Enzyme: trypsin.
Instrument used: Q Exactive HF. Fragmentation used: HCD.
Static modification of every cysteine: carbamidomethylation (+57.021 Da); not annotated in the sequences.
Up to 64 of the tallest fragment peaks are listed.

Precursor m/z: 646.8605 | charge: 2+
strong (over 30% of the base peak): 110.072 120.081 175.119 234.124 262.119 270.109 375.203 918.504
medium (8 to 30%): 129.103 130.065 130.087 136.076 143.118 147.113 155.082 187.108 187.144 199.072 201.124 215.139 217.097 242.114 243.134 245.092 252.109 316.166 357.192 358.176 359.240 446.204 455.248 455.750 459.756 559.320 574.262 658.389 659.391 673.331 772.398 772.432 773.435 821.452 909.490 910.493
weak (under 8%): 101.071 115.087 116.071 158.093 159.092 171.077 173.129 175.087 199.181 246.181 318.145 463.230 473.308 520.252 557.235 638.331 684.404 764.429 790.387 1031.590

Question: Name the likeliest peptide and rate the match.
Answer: NFLPGYQQVVK (99%)

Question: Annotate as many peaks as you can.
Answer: {"101.071": "imm. Q", "120.081": "imm. F", "129.103": "y1-18", "130.087": "y1-17", "136.076": "imm. Y", "147.113": "y1", "155.082": "PG internal", "234.124": "a2", "245.092": "b2-17", "246.181": "y2", "262.119": "b2", "318.145": "PGY internal", "357.192": "b3-18", "358.176": "b3-17", "375.203": "b3", "446.204": "PGYQ internal", "459.756": "y8^2", "473.308": "y4", "574.262": "PGYQQ internal", "673.331": "PGYQQV internal", "764.429": "y6", "821.452": "y7", "918.504": "y8", "1031.590": "y9"}

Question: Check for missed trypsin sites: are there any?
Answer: It has none.